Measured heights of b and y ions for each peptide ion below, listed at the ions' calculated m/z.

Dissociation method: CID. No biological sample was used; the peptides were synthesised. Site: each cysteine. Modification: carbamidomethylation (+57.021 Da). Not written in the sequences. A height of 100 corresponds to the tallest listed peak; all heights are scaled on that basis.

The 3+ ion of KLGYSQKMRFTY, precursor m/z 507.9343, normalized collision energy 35
150.108:1 = b3^2
182.081:5 = y1
242.186:2 = b2
275.155:1 = b5^2
283.129:1 = y2
299.208:1 = b3
339.184:1 = b6^2
359.173:2 = y5^2
403.232:1 = b7^2
423.221:4 = y6^2
430.197:2 = y3
462.271:2 = b4
468.752:3 = b8^2
487.250:4 = y7^2
530.766:4 = y8^2
546.803:2 = b9^2
549.303:3 = b5
586.298:6 = y4
612.298:3 = y9^2
620.337:3 = b10^2
640.808:60 = y10^2
670.861:14 = b11^2
677.362:3 = b6
697.350:100 = y11^2
717.339:18 = y5
805.457:2 = b7
845.434:4 = y6
936.497:1 = b8
973.492:1 = y7
1060.524:1 = y8

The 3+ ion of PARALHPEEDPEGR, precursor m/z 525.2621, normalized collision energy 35
169.097:1 = b2
175.119:1 = y1
229.622:1 = y4^2
232.140:14 = y2
255.163:1 = b5^2
287.135:1 = y5^2
323.693:9 = b6^2
325.198:2 = b3
351.656:1 = y6^2
361.183:1 = y3
372.219:3 = b7^2
396.235:1 = b4
436.741:16 = b8^2
458.236:63 = y4
464.704:78 = y8^2
501.262:6 = b9^2
509.319:5 = b5
533.233:1 = y9^2
558.775:100 = b10^2
573.263:6 = y5
589.775:1 = y10^2
607.302:2 = b11^2
625.294:1 = y11^2
646.378:81 = b6
671.823:23 = b12^2
700.334:1 = b13^2
702.305:15 = y6
703.345:8 = y12^2
738.863:1 = y13^2
743.431:1 = b7
831.348:4 = y7
872.474:1 = b8
928.401:5 = y8
1001.516:1 = b9
1116.543:1 = b10

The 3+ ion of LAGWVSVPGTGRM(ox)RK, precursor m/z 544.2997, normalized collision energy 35
185.128:5 = b2
242.150:4 = b3
303.214:1 = y2
332.190:1 = y5^2
411.224:5 = y7^2
428.229:12 = b4
450.249:1 = y3
459.751:11 = y8^2
509.285:10 = y9^2
527.298:21 = b5
552.801:41 = y10^2
591.325:1 = b12^2
602.335:100 = y11^2
606.350:26 = y4
614.330:2 = b6
663.372:1 = y5
664.843:1 = b13^2
695.375:27 = y12^2
713.398:3 = b7
723.885:95 = y13^2
759.404:13 = y14^2
764.420:4 = y6
810.451:1 = b8
821.441:1 = y7
867.472:1 = b9
918.494:1 = y8
968.520:1 = b10

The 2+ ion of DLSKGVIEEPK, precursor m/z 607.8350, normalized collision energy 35
229.118:5 = b2
244.166:34 = y2
251.137:1 = b5^2
308.171:1 = y5^2
316.150:5 = b3
357.213:1 = b7^2
373.208:5 = y3
386.216:1 = y7^2
444.245:2 = b4
450.263:16 = y8^2
486.256:1 = b9^2
493.779:35 = y9^2
501.267:4 = b5
502.251:11 = y4
550.322:35 = y10^2
600.335:8 = b6
615.335:14 = y5
713.419:7 = b7
714.403:13 = y6
771.425:100 = y7
842.462:9 = b8
899.520:14 = y8
971.504:34 = b9
986.552:17 = y9
1068.557:1 = b10
1099.636:1 = y10

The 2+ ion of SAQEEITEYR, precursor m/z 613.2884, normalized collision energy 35
175.119:1 = y1
287.135:6 = b3
338.182:42 = y2
341.182:1 = y5^2
405.703:1 = y6^2
416.178:11 = b4
467.225:34 = y3
470.225:1 = y7^2
534.254:100 = y8^2
545.220:23 = b5
568.273:83 = y4
658.304:38 = b6
681.357:41 = y5
759.352:19 = b7
810.399:35 = y6
888.395:20 = b8
939.442:46 = y7
1051.458:12 = b9
1067.500:6 = y8

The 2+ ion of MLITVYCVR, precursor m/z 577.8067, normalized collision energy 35
175.119:2 = y1
245.132:29 = b2
274.187:3 = y2
299.144:1 = y4^2
358.216:19 = b3
399.202:1 = y6^2
434.218:15 = y3
455.744:13 = y7^2
459.264:11 = b4
512.286:3 = y8^2
558.332:31 = b5
597.281:100 = y4
696.350:25 = y5
721.395:6 = b6
797.397:75 = y6
881.426:2 = b7
910.482:50 = y7
980.494:4 = b8
1023.566:3 = y8

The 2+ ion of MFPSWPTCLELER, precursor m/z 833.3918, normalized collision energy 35
279.116:1 = b2
304.162:1 = y2
376.169:1 = b3
417.246:1 = y3
463.201:1 = b4
509.255:1 = y8^2
546.288:1 = y4
602.295:3 = y9^2
645.811:1 = y10^2
649.280:7 = b5
659.372:1 = y5
694.337:100 = y11^2
746.333:1 = b6
767.872:2 = y12^2
819.403:1 = y6
847.381:1 = b7
920.451:1 = y7
1007.411:1 = b8
1017.503:33 = y8
1120.495:1 = b9
1203.583:4 = y9
1249.538:1 = b10
1290.615:1 = y10
1362.622:1 = b11
1387.667:5 = y11
1491.665:1 = b12
1534.736:1 = y12

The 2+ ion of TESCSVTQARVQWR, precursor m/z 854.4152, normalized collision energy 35
318.130:3 = b3
361.198:5 = y2
472.265:2 = y7^2
478.160:1 = b4
489.257:4 = y3
565.192:3 = b5
572.323:3 = y9^2
588.325:12 = y4
610.290:4 = b11^2
664.261:3 = b6
674.320:1 = b12^2
695.854:5 = y11^2
739.370:100 = y12^2
744.426:2 = y5
765.308:1 = b7
767.359:2 = b13^2
803.891:2 = y13^2
815.464:5 = y6
893.367:1 = b8
943.522:1 = y7
964.404:1 = b9
1044.570:2 = y8
1120.505:11 = b10
1143.638:1 = y9
1219.574:6 = b11
1230.670:1 = y10
1347.632:9 = b12
1390.701:1 = y11
1533.711:11 = b13

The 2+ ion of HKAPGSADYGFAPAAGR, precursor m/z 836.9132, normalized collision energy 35
266.161:12 = b2
303.178:1 = y3
337.198:23 = b3
374.215:1 = y4
434.251:1 = b4
455.233:1 = y9^2
464.220:1 = b9^2
471.267:10 = y5
491.272:1 = b5
542.305:7 = y6
548.265:1 = y11^2
566.265:1 = b11^2
578.305:1 = b6
591.781:1 = y12^2
620.291:1 = y13^2
649.342:2 = b7
650.309:1 = b13^2
668.818:7 = y14^2
689.373:4 = y7
704.336:33 = y15^2
721.347:1 = b15^2
746.394:11 = y8
764.369:22 = b8
768.384:29 = y16^2
909.458:31 = y9
927.432:4 = b9
984.453:2 = b10
1024.485:7 = y10
1095.522:5 = y11
1131.522:4 = b11
1182.554:2 = y12
1202.559:7 = b12
1239.575:9 = y13
1299.612:1 = b13
1336.628:100 = y14
1370.649:1 = b14
1407.665:53 = y15
1441.686:1 = b15
1498.707:1 = b16
1535.760:1 = y16

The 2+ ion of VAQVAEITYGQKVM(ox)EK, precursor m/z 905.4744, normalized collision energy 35
276.155:2 = y2
299.171:11 = b3
398.240:11 = b4
423.191:19 = y3
469.277:7 = b5
522.259:16 = y4
550.276:2 = y9^2
598.320:23 = b6
606.818:3 = y10^2
650.354:17 = y5
671.340:3 = y11^2
694.383:8 = b13^2
706.858:19 = y12^2
711.404:21 = b7
756.392:23 = y13^2
767.900:4 = b14^2
778.413:11 = y6
812.451:25 = b8
820.422:31 = y14^2
832.422:6 = b15^2
835.434:59 = y7
855.940:17 = y15^2
975.515:11 = b9
998.498:56 = y8
1032.536:7 = b10
1099.545:100 = y9
1160.595:7 = b11
1212.629:50 = y10
1288.690:5 = b12
1341.672:38 = y11
1387.758:34 = b13
1412.709:37 = y12
1511.777:9 = y13
1534.793:9 = b14
1639.836:1 = y14
1663.836:6 = b15

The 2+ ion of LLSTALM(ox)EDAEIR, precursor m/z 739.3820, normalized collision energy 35
227.175:5 = b2
288.203:22 = y2
314.207:4 = b3
366.680:1 = y6^2
415.255:2 = b4
417.246:17 = y3
440.197:4 = y7^2
486.292:16 = b5
488.283:23 = y4
496.740:5 = y8^2
532.258:9 = y9^2
582.782:14 = y10^2
599.376:13 = b6
603.310:26 = y5
626.298:76 = y11^2
682.840:12 = y12^2
732.352:37 = y6
746.412:2 = b7
875.454:7 = b8
879.388:84 = y7
990.481:12 = b9
992.472:100 = y8
1061.518:10 = b10
1063.509:40 = y9
1164.557:23 = y10
1190.561:17 = b11
1251.589:45 = y11
1303.645:14 = b12
1364.673:1 = y12

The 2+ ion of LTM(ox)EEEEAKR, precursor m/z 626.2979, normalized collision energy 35
215.139:6 = b2
303.214:5 = y2
316.672:1 = y5^2
362.174:3 = b3
374.251:14 = y3
381.193:4 = y6^2
445.714:4 = y7^2
491.217:14 = b4
503.294:19 = y4
519.232:100 = y8^2
569.756:59 = y9^2
620.260:8 = b5
632.336:19 = y5
749.302:6 = b6
761.379:32 = y6
878.345:5 = b7
890.421:32 = y7
949.382:8 = b8
1037.457:23 = y8
1077.477:7 = b9
1138.505:2 = y9

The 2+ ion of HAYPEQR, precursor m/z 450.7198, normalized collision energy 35
175.119:17 = y1
209.103:26 = b2
235.113:5 = b4^2
265.140:1 = y4^2
299.635:2 = b5^2
303.178:30 = y2
346.672:1 = y5^2
363.664:3 = b6^2
372.167:100 = b3
382.190:19 = y6^2
432.220:40 = y3
469.219:10 = b4
529.273:29 = y4
598.262:22 = b5
692.336:31 = y5
726.321:5 = b6
763.373:14 = y6